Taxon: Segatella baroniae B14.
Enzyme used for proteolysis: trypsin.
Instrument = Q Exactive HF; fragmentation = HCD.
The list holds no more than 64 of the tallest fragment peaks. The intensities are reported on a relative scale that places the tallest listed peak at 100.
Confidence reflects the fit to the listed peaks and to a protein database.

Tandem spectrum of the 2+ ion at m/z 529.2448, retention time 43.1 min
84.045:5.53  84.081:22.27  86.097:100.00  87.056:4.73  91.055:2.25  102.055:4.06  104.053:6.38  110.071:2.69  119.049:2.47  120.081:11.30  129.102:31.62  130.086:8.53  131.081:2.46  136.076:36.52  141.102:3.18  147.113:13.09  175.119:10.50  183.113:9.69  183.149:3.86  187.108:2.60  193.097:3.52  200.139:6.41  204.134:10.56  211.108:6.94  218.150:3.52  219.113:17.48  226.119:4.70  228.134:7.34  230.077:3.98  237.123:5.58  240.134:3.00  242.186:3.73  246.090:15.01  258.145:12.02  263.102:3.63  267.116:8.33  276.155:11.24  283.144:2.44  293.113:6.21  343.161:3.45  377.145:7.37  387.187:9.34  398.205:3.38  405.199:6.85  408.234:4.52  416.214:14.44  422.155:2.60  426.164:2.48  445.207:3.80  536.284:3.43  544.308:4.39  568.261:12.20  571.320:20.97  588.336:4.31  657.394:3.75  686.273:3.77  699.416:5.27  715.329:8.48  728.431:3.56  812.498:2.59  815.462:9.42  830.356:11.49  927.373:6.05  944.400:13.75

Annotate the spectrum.
147.113 [y1] | 276.155 [y2] | 405.199 [y3] | 568.261 [y4] | 715.329 [y5] | 830.356 [y6] | 944.400 [y7] | 228.134 [b2] | 343.161 [b3] | 129.102 [y1-H2O] | 130.086 [y1-NH3] | 258.145 [y2-H2O] | 387.187 [y3-H2O] | 927.373 [y7-NH3] | 211.108 [b2-NH3] | 200.139 [a2] | 230.077 [internal ND] | 263.102 [internal DF] | 293.113 [internal YE] | 377.145 [internal NDF] | 422.155 [internal YEE] | 426.164 [internal DFY] | 84.045 [immonium E-H2O] | 84.081 [immonium K-NH3] | 86.097 [immonium L/I] | 87.056 [immonium N] | 102.055 [immonium E] | 120.081 [immonium F] | 136.076 [immonium Y]

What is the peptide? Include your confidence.
INDFYEEK
P(correct): 0.99
Also possible: none found

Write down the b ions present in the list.
b2 and b3.

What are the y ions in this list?
y1, y2, y3, y4, y5, y6 and y7.

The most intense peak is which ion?
The ion immonium L/I gives the peak at m/z 86.097; it corresponds to the immonium ion of leucine or isoleucine.